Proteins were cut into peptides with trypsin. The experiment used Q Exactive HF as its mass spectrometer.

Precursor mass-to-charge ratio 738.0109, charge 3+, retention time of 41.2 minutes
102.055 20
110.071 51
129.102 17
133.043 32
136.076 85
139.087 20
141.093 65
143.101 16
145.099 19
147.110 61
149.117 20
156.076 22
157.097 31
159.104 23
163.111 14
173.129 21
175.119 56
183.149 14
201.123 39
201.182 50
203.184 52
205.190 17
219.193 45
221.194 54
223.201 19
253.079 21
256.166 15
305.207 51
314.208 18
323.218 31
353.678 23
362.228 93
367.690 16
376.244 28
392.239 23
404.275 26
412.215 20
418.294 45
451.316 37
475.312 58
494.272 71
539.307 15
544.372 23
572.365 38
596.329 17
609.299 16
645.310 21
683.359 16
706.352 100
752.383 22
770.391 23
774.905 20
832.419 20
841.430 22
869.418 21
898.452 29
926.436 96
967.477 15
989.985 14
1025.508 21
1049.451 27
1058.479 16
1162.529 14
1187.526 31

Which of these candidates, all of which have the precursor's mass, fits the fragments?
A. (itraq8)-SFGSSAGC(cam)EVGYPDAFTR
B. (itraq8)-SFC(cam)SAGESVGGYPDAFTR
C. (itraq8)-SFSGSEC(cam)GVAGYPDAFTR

A: (itraq8)-SFGSSAGC(cam)EVGYPDAFTR.

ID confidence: firm, 99%
Peak annotations:
mz,ion
175.119,y1
494.272,y4
609.299,y5
706.352,y6
353.678,y6^2
869.418,y7
926.436,y8
1025.508,y9
392.239,b1
539.307,b2
596.329,b3
683.359,b4
770.391,b5
841.430,b6
898.452,b7
1058.479,b8
1187.526,b9
752.383,b5-18
102.055,immonium E
133.043,immonium C(cam)
136.076,immonium Y